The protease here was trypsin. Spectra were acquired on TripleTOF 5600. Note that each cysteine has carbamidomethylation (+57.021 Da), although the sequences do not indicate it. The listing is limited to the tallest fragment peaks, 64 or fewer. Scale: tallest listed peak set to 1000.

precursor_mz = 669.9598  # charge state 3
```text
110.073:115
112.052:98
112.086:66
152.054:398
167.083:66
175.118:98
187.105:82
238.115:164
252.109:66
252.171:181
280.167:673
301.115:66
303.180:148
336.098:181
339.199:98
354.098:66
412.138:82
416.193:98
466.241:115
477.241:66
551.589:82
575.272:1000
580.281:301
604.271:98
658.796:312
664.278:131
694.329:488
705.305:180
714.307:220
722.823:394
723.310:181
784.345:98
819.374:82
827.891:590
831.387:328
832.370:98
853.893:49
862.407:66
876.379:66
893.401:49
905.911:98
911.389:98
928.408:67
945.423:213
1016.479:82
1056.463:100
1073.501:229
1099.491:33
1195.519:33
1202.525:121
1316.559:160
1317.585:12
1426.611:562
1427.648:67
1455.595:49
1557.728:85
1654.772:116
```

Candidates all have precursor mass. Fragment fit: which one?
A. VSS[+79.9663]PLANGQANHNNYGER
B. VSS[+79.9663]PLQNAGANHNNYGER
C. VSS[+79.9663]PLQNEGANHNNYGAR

VSS[+79.9663]PLQNEGANHNNYGAR, listed as C. Matched b and y fragment ions: 8 for A, 10 for B and 19 for C.

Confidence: 0.99
Peak annotations: y1 (175.12), y3 (303.18), y4 (466.24), y5 (580.28), y6 (694.33), y7 (831.39), y7^2 (416.19), y8 (945.42), y9 (1016.48), y10 (1073.50), y11 (1202.53), y12 (1316.56), y12^2 (658.80), y13^2 (722.82), y14 (1557.73), y15 (1654.77), y15^2 (827.89), y16^2 (911.39), b2 (187.11), y8-NH3 (928.41), y10-NH3 (1056.46), y13-H2O (1426.61), y13-NH3^2 (714.31), y15-NH3^2 (819.37), y16-H3PO4^2 (862.41), y17-H3PO4^2 (905.91), b3-H2O (336.10), precursor-NH3^3 (664.28), internal NH (252.11), internal NEG (301.12), imm(H) (110.07), imm(R-NH3) (112.09)